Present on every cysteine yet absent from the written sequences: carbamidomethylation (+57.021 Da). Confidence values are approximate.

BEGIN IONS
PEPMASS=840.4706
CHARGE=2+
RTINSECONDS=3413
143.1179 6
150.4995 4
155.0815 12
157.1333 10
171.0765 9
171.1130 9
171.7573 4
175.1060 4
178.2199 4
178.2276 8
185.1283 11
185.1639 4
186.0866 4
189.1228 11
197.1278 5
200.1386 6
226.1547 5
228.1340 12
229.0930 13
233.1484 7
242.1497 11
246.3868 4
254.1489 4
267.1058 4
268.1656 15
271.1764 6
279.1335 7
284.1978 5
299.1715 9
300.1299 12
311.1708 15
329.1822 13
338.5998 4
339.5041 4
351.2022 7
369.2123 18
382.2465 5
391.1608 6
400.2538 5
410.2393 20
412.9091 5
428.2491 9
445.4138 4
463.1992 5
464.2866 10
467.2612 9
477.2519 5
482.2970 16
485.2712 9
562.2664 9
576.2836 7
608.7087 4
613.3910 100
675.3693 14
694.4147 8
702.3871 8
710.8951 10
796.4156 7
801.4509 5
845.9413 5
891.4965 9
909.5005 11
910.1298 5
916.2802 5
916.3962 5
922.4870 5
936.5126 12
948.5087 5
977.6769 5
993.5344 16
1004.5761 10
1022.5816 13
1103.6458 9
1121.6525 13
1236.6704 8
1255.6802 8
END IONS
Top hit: ALGSVGPVDLLVNNAAVA [99%]
Mods: none; Elemental formula: C74H126N20O24; Calculated monoisotopic mass: 1678.9254 Da; Mass error: +0.8 ppm; Source protein: L-xylulose reductase (DCXR, Q7Z4W1); Species: Homo sapiens; Measured neutral mass: 1678.927 Da
Fragment annotation: a2 (157.1333); y2-18 (171.1130); b2 (185.1283); y2 (189.1228); b3 (242.1497); VGP internal (254.1489); NNA internal (300.1299); b4-18 (311.1708); b4 (329.1822); a5 (400.2538); b5-18 (410.2393); b5 (428.2491); b6-18 (467.2612); b6 (485.2712); b9 (796.4156); b10-18 (891.4965); b10 (909.5005); b11-18 (1004.5761); b11 (1022.5816); b12-18 (1103.6458); b12 (1121.6525)

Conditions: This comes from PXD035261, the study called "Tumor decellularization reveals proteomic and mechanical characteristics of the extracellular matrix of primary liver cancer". Origin (species): Homo sapiens. Enzyme used for proteolysis: trypsin. The fragmentation method was HCD, and the measurements were made on Orbitrap Fusion Lumos.